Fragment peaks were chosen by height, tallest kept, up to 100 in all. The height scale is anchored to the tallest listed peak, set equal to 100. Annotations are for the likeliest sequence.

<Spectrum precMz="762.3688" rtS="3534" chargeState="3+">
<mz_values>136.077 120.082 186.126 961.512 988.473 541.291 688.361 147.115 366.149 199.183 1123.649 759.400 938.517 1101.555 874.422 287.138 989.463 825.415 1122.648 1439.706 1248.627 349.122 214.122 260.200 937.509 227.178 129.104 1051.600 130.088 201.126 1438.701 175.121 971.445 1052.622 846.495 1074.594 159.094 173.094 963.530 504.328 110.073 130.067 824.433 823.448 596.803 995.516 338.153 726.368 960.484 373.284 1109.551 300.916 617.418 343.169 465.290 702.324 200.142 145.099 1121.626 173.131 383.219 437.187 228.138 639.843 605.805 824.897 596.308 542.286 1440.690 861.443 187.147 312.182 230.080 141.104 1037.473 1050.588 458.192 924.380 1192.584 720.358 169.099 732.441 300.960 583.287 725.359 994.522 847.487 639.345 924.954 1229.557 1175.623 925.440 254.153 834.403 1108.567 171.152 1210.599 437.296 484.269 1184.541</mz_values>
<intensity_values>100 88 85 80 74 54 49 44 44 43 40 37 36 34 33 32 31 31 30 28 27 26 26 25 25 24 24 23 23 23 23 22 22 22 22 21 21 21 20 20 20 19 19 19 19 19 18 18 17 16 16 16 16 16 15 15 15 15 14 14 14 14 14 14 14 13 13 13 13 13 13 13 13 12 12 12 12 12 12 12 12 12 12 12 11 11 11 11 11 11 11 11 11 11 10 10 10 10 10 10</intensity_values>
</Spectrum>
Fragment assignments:
175.121,y1
312.182,y2
383.219,y3
484.269,y4
541.291,y5
688.361,y6
759.400,y7
874.422,y8
988.473,y9
1101.555,y10
1248.627,y11
824.897,y15^2
924.954,y17^2
960.484,y18^2
366.149,b2
437.187,b3
924.380,b8
1037.473,b9
1184.541,b10
971.445,y9-17
338.153,a2
110.073,imm(H)
120.082,imm(F)
136.077,imm(Y)
159.094,imm(W)
Match: YW[Oxidation]ASLGDDLFINDAFGTAHR - leaning
Measured neutral mass: 2284.085 Da

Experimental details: Sample details: material: bacterial cells; medium: meat simulation medium; time: exponential growth phase. Digest: trypsin. Note that the data were acquired on Q Exactive HF-X with HCD fragmentation.